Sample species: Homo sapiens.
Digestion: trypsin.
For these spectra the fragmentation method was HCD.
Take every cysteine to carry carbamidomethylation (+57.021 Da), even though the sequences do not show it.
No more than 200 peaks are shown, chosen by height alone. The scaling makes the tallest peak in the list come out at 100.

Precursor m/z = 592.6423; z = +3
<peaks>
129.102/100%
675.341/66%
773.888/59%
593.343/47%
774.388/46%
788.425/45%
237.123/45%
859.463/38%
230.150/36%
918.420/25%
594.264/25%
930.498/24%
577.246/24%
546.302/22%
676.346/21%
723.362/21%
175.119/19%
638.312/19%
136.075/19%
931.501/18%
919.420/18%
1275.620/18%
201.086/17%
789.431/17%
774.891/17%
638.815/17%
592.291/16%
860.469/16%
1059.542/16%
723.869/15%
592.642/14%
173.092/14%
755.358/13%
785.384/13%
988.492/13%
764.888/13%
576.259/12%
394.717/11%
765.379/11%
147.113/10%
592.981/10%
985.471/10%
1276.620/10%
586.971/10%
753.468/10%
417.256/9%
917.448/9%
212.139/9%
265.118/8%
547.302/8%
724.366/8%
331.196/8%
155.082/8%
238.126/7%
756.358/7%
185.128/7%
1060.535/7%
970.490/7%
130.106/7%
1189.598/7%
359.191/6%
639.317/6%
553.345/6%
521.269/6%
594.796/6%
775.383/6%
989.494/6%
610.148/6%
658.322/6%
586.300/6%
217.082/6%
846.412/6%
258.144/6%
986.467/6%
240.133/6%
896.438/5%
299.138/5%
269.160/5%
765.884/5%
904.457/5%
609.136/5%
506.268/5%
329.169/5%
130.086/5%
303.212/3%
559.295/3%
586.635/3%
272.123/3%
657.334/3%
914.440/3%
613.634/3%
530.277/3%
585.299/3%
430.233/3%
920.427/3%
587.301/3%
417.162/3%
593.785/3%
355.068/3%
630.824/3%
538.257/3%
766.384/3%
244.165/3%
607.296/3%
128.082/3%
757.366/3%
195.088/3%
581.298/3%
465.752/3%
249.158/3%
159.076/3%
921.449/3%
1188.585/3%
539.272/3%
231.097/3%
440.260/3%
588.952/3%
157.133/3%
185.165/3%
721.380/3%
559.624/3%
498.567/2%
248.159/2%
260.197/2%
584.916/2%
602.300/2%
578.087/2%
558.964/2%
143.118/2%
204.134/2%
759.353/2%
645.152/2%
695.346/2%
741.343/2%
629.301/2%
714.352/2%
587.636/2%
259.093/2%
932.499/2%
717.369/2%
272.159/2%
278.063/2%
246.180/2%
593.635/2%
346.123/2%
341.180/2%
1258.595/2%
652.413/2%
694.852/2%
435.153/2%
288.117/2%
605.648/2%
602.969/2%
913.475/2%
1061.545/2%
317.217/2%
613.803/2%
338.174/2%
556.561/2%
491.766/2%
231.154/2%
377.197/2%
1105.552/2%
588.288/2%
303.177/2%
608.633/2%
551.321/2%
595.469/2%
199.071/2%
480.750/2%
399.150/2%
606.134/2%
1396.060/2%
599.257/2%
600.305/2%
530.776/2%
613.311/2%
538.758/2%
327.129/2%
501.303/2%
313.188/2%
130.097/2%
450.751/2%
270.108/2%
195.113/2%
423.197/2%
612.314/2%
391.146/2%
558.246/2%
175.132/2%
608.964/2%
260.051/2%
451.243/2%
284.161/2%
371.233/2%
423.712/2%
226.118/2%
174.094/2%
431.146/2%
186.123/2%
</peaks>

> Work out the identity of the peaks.
- y1 +R, 175.12
- y2 +K, 303.21
- y3 +N, 417.26
- y4 +E, 546.30
- y5 +E, 675.34
- y5 2+, 338.17
- y6 +I, 788.43
- y6 2+, 394.72
- y7 +A, 859.46
- y7 2+, 430.23
- y8 +A, 930.50
- y8 2+, 465.75
- y9 +E, 1059.54
- y9 2+, 530.28
- y10 +E, 1188.59
- y10 2+, 594.80
- y11 +S, 1275.62
- y11 2+, 638.31
- y12 2+ +I, 694.85
- y13 2+ +G, 723.36
- y14 2+ +T, 773.89
- b2 +TK, 230.15
- b3 +T, 331.20
- b5 +GI, 501.30
- b7 +SE, 717.37
- b7 2+, 359.19
- b8 +E, 846.41
- b8 2+, 423.71
- b9 +A, 917.45
- b10 +A, 988.49
- y5-H2O, 657.33
- y5-NH3, 658.32
- y5-H2O 2+, 329.17
- y8-NH3, 913.48
- y9-H2O 2+, 521.27
- y11-NH3, 1258.60
- y11-H2O 2+, 629.30
- y13-H2O 2+, 714.35
- y14-H2O 2+, 764.89
- y14-NH3 2+, 765.38
- b2-H2O, 212.14
- b3-H2O, 313.19
- b10-H2O, 970.49
- b12-NH3 2+, 607.30
- prec-NH3 3+, 586.97
- prec 3+, 592.64
- int. AI-CO, 157.13
- int. TG, 159.08
- int. EA-CO, 173.09
- int. AI, 185.13
- int. SE-H2O, 199.07
- int. EA, 201.09
- int. SE, 217.08
- int. EE-CO, 231.10
- int. GIS-H2O, 240.13
- int. GIS, 258.14
- int. EE, 259.09
- int. EAA, 272.12
- int. TGI, 272.16
- int. SEE, 346.12
- int. SEEA, 417.16
- int. EA-CO isotope, 174.09
- b2 isotope, 231.15
- y9 2+ isotope, 530.78
- y4 isotope, 547.30
- prec-NH3 3+ isotope, 587.30
- prec-NH3 3+ 2nd isotope, 587.64
- prec 3+ isotope, 592.98
- y11 2+ isotope, 638.82
- y11 2+ 2nd isotope, 639.32
- y5 isotope, 676.35
- y13 2+ isotope, 723.87
- y13 2+ 2nd isotope, 724.37
- y14-NH3 2+ isotope, 765.88
- y14-NH3 2+ 2nd isotope, 766.38
- y14 2+ isotope, 774.39
- y14 2+ 2nd isotope, 774.89
- y6 isotope, 789.43
- y7 isotope, 860.47
- y8 isotope, 931.50
- y8 2nd isotope, 932.50
- b10 isotope, 989.49
- y11 isotope, 1276.62

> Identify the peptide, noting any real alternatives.
TKTGISEEAAIEENKR [very high]

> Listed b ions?
b2, b3, b5, b7, b8, b9 and b10.

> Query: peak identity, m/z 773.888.
For m/z 773.888, the assignment is y14 2+: the last 14 residues (TGISEEAAIEENKR), charge 2+.

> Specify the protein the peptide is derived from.
Telomere-associated protein RIF1 (RIF1, Q5UIP0), residues 1933 to 1948.